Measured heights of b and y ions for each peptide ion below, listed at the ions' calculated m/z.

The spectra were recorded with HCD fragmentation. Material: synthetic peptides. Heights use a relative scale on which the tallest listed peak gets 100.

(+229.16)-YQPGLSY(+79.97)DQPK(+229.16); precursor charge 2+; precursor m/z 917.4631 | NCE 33
{376.276, 14} y1
{393.234, 44} b1
{473.328, 59} y2
{521.292, 100} b2
{601.387, 40} y3
{618.345, 2} b3
{657.321, 7} y9²⁺
{675.366, 5} b4
{716.414, 4} y4
{721.350, 1} y10²⁺
{788.450, 8} b5
{875.482, 4} b6
{959.444, 3} y5
{1046.476, 7} y6
{1118.512, 1} b7
{1159.560, 3} y7
{1216.581, 5} y8
{1233.539, 20} b8
{1313.634, 26} y9
{1361.598, 8} b9

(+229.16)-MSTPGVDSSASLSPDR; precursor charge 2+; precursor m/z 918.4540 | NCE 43
{175.119, 100} y1
{290.146, 1} y2
{361.211, 69} b1
{387.199, 26} y3
{448.243, 79} b2
{474.231, 18} y4
{549.290, 58} b3
{587.315, 8} y5
{674.347, 9} y6
{703.365, 23} b5
{745.384, 8} y7
{802.433, 12} b6
{832.416, 7} y8
{917.460, 17} b7
{919.448, 62} y9
{1004.492, 4} b8
{1034.475, 8} y10
{1091.524, 3} b9
{1133.543, 3} y11
{1162.561, 3} b10
{1190.565, 6} y12
{1249.593, 4} b11
{1287.618, 24} y13
{1388.665, 2} y14
{1475.697, 5} y15

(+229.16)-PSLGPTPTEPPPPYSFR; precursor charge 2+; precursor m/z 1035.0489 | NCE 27
{527.339, 67} b3
{584.361, 33} b4
{960.494, 100} y8
{1109.604, 67} b9

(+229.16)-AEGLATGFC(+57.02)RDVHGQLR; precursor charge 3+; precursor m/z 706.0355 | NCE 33
{175.119, 100} y1
{288.203, 10} y2
{301.207, 22} b1
{305.675, 17} y5²⁺
{416.262, 8} y3
{430.250, 26} b2
{487.271, 54} b3
{490.773, 3} y8²⁺
{570.788, 3} y9²⁺
{600.355, 70} b4
{610.342, 47} y5
{646.835, 7} b10²⁺
{671.393, 52} b5
{672.833, 8} y11²⁺
{704.348, 96} b11²⁺
{709.410, 69} y6
{723.357, 5} y12²⁺
{753.882, 30} b12²⁺
{758.875, 3} y13²⁺
{772.440, 19} b6
{815.418, 4} y14²⁺
{822.412, 19} b13²⁺
{824.437, 36} y7
{829.462, 32} b7
{843.928, 18} y15²⁺
{850.922, 22} b14²⁺
{908.450, 12} y16²⁺
{914.952, 19} b15²⁺
{971.494, 23} b16²⁺
{976.530, 14} b8

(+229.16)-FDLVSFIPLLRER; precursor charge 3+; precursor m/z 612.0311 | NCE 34
{175.119, 27} y1
{304.162, 5} y2
{377.239, 5} b1
{392.245, 68} y6²⁺
{448.787, 9} y7²⁺
{492.266, 36} b2
{565.838, 5} y9²⁺
{573.347, 5} y4
{605.350, 45} b3
{671.914, 23} y11²⁺
{686.431, 5} y5
{704.418, 32} b4
{729.427, 9} y12²⁺
{765.966, 5} b11²⁺
{783.484, 100} y6
{791.450, 68} b5
{830.487, 14} b12²⁺
{896.568, 5} y7
{938.518, 50} b6
{1051.603, 14} b7
{1130.668, 5} y9

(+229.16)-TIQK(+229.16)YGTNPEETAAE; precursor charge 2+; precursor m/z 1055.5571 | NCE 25
{219.098, 2} y2
{331.218, 2} b1
{391.182, 2} y4
{444.302, 4} b2
{520.225, 1} y5
{572.361, 3} b3
{625.879, 2} b7²⁺
{682.901, 15} b8²⁺
{731.427, 2} b9²⁺
{746.320, 18} y7
{795.948, 19} b10²⁺
{860.470, 44} b11²⁺
{910.993, 41} b12²⁺
{929.618, 5} b4
{946.512, 81} b13²⁺
{982.030, 100} b14²⁺
{1018.432, 3} y10
{1092.682, 5} b5
{1149.703, 1} b6
{1181.496, 2} y11
{1250.751, 3} b7
{1364.794, 7} b8

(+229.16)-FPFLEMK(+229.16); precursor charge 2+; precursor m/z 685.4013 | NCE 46
{376.276, 68} y1
{377.239, 100} b1
{474.291, 17} b2
{507.316, 67} y2
{621.360, 28} b3
{636.359, 37} y3
{734.444, 10} b4
{749.443, 26} y4
{863.486, 8} b5
{896.511, 12} y5
{993.564, 22} y6

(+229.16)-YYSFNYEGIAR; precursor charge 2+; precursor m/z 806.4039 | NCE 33
{175.119, 81} y1
{246.156, 13} y2
{393.234, 94} b1
{416.262, 100} y4
{545.304, 9} y5
{556.297, 48} b2
{643.329, 33} b3
{708.367, 12} y6
{790.397, 27} b4
{822.410, 25} y7
{904.440, 67} b5
{969.479, 20} y8
{1056.511, 57} y9
{1067.504, 25} b6
{1196.546, 43} b7
{1219.574, 86} y10
{1253.568, 60} b8
{1366.652, 15} b9
{1437.689, 23} b10

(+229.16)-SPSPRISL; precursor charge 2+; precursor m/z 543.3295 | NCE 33
{132.102, 7} y1
{219.134, 44} y2
{317.202, 100} b1
{332.218, 5} y3
{377.724, 93} b5²⁺
{385.232, 2} y7²⁺
{434.266, 16} b6²⁺
{477.782, 40} b7²⁺
{501.287, 63} b3
{585.372, 9} y5
{672.404, 5} y6
{769.457, 65} y7